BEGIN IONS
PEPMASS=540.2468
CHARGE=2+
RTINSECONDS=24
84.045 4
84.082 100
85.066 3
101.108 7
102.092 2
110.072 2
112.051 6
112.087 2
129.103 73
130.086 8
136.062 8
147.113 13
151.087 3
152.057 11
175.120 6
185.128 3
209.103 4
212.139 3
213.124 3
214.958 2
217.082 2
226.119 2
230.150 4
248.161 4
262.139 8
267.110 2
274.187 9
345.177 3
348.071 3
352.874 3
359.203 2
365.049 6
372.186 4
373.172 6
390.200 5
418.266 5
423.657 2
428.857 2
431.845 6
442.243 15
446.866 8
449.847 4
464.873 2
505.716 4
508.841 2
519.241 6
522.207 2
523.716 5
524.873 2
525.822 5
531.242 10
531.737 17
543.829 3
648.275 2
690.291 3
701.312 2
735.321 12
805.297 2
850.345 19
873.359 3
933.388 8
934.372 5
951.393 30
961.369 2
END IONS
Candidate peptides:
1. KTDSEEQDK 99%
Monoisotopic mass: 1078.4778 Da; Precursor mass error: +1.1 ppm; Share of listed intensity explained: 68%; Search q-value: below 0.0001; Protein match: DNA polymerase epsilon subunit 3 (POLE3, Q9NRF9); Position in protein: 113-121; Taxon: Homo sapiens; Precursor neutral mass: 1078.479 Da; Order not shown by the fragments: none
Assignments:
mz,ion
84.05,imm(E-18)
84.08,imm(K-17)
101.11,a1
129.10,y1-18
130.09,y1-17
147.11,y1
212.14,b2-18
213.12,b2-17
230.15,b2
262.14,y2
345.18,b3
372.19,y3-18
373.17,y3-17
390.20,y3
519.24,y4
531.24,precursor-18^2+
531.74,precursor-17^2+
648.28,y5
690.29,b6
735.32,y6
850.35,y7
933.39,b8
934.37,y8-17
951.39,y8

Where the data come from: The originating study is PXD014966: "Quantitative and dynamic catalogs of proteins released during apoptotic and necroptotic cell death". Derived from Homo sapiens. The sample: time: 3 h; method: label-free. Protease for the digest: trypsin. Acquired with HCD fragmentation.